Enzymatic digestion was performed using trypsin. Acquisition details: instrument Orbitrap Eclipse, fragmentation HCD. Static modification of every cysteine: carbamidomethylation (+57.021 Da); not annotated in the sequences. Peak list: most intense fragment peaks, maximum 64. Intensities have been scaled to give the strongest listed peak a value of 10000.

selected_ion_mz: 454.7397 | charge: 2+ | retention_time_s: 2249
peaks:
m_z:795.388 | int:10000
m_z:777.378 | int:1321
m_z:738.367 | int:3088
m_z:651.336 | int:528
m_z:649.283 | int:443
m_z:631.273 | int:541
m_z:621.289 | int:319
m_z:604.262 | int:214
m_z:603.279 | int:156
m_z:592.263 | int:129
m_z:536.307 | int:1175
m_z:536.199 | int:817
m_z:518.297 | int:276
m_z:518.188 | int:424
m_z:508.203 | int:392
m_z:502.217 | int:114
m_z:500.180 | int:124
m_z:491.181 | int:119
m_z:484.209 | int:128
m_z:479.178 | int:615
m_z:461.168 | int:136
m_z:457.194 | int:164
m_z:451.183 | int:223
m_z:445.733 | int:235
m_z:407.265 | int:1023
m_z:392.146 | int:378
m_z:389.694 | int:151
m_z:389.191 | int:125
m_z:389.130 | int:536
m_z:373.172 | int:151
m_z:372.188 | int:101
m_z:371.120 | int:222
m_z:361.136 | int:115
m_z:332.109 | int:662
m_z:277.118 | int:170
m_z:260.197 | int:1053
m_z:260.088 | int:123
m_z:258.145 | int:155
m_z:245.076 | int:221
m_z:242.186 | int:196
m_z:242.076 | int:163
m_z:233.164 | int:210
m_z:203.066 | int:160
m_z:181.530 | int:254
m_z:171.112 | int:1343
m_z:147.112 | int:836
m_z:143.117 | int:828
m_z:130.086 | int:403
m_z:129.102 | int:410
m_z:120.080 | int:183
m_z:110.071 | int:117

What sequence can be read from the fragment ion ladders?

Neutral mass 907.465 Da (precursor m/z 454.7397, 2+).

For the y series, read from the C-terminus and start from water plus a proton (19.018):
y1 147.112: +128.094 = K
y2 260.197: +113.085 = L/I
y3 407.265: +147.068 = F
y4 536.307: +129.042 = E
y5 651.336: +115.029 = D
y6 738.367: +87.031 = S
y7 795.388: +57.021 = G
The gap from the last y ion to the whole peptide (MH+) is 113.08, which corresponds to L/I

b ions read from the N-terminal end; the starting point is a proton (1.007):
b2 171.112: +170.105 = possibly A + V, or G + L/I
b3 258.145: +87.033 = S
b4 373.172: +115.027 = D
b5 502.217: +129.045 = E
b6 649.283: +147.066 = F
Beyond the last b ion, up to the whole peptide (MH+, less water): 241.18 = possibly K + L/I

LGSDEFLK, calculated mass 907.465 Da, is the peptide that was matched. The ladders do not distinguish L from I.

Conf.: confident
Peak labels: 795.388 [y7] | 738.367 [y6] | 171.112 [b2] | 777.378 [y7-18] | 536.307 [y4] | 260.197 [y2] | 407.265 [y3] | 147.112 [y1] | 143.117 [a2] | 332.109 [internal SDE] | 479.178 [internal SDEF] | 631.273 [b6-18] | 389.130 [internal GSDE] | 651.336 [y5] | 649.283 [b6] | 129.102 [y1-18] | 130.086 [y1-17] | 392.146 [internal DEF] | 621.289 [a6] | 518.297 [y4-18] | 445.733 [precursor-18^2] | 245.076 [internal DE] | 242.186 [y2-18] | 120.080 [immonium F] | 277.118 [internal EF] | 242.076 [internal GSD-18] | 203.066 [internal SD] | 258.145 [b3] | 373.172 [b4] | 389.191 [y7-18^2] | 260.088 [internal GSD] | 502.217 [b5]